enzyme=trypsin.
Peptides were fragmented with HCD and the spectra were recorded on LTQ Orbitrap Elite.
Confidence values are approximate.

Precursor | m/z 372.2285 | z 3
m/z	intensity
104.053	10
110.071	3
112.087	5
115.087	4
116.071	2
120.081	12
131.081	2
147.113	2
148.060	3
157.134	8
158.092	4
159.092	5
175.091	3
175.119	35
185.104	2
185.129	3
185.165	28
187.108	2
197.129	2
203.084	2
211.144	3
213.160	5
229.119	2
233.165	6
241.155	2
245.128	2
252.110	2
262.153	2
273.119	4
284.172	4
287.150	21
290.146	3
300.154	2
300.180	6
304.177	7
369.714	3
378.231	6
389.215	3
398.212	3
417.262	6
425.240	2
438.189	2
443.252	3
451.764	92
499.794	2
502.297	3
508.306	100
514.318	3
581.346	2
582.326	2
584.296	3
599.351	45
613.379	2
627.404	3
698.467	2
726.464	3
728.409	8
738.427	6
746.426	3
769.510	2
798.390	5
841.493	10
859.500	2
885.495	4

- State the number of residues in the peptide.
  Residue count: 9.

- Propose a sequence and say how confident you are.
  VLFRPLVDR - high, 99%

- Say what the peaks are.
  112.087 imm(R-17), 120.081 imm(F), 158.092 y1-17, 175.119 y1, 185.165 a2, 211.144 internal PL, 213.160 b2, 273.119 y2-17, 290.146 y2, 300.180 y5^2+, 304.177 internal FR, 369.714 y6-17^2+, 378.231 y6^2+, 389.215 y3, 417.262 internal LFR, 425.240 internal PLVD, 443.252 y7-17^2+, 451.764 y7^2+, 499.794 y8-17^2+, 502.297 y4, 508.306 y8^2+, 514.318 internal LFRP, 581.346 y5-18, 582.326 y5-17, 599.351 y5, 613.379 b5, 698.467 a6, 726.464 b6, 738.427 y6-17, 885.495 y7-17

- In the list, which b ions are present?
  b2, b5 and b6.

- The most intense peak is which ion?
  m/z 508.306 corresponds to y8^2+, i.e. the last 8 residues (LFRPLVDR), charge 2+.

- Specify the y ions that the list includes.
  y1, y2, y3, y4, y5, y6, y7 and y8.

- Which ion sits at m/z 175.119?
  The peak at m/z 175.119 is the ion y1, which here means the last residue (R), charge 1+.